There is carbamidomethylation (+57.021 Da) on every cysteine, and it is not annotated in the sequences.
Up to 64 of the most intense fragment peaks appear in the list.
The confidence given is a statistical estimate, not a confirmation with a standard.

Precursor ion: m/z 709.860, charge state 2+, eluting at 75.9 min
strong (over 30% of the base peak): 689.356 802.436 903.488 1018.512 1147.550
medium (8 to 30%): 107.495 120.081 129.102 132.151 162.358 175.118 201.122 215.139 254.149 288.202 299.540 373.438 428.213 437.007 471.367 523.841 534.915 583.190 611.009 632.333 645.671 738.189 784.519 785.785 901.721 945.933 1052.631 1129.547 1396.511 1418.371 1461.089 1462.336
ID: ASLEDTLGNTELR
How sure: 99%
Formula: C58H99N17O24
Calculated monoisotopic mass: 1417.7049 Da
Intensity explained: 61%
Backbone bonds with an ion: 8 of 12
From protein: Keratin 18b (LOC115584132, A0A671XAV3)
Residues: 327-339
Species: Sparus aurata
Assigned peaks: y_1 (175.118), y_2 (288.202), y_5 (632.333), y_6 (689.356), y_7 (802.436), y_8 (903.488), y_9 (1018.512), y_10 (1147.550), y_10-H2O (1129.547), b_3-H2O (254.149), int. SL (201.122), int. TL (215.139)

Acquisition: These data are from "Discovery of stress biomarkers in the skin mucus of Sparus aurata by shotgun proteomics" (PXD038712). The sample was sourced from Sparus aurata. Digest: trypsin. The measurements were made on Q Exactive.